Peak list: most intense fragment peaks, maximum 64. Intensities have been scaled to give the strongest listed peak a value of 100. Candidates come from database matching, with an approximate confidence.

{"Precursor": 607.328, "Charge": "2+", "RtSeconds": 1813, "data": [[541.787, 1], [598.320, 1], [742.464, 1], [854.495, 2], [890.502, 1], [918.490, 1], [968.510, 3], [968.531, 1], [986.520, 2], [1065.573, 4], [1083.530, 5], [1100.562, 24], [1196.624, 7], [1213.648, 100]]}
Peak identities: 541.787 [b9^2], 598.320 [precursor-H2O^2], 742.464 [y6], 854.495 [y7-NH3], 968.510 [b8], 968.531 [y8-NH3], 1065.573 [y9-NH3], 1213.648 [precursor]
Candidate: MPNEARLRNL (probable)
Modified residues: none
Theoretical neutral mass: 1212.6397 Da
Bond coverage: 3 of 9
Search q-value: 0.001
Protein: DNA-directed RNA polymerase II subunit RPB2 (POLR2B, P30876)
Location: 109-118
Protein's organism: Homo sapiens

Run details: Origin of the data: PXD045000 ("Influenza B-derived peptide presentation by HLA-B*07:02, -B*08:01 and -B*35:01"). organism=Homo sapiens. The sample: strain: C1R.B*07:02; material: B-lymphoblastoid cells; genotype: transfected with HLA-B*07:02; treatment: uninfected; extract: HLA class I peptides immunopurified with W6/32 antibody; fraction: pool 5. Digestion: none; peptides measured without protease treatment. Spectra from Q Exactive.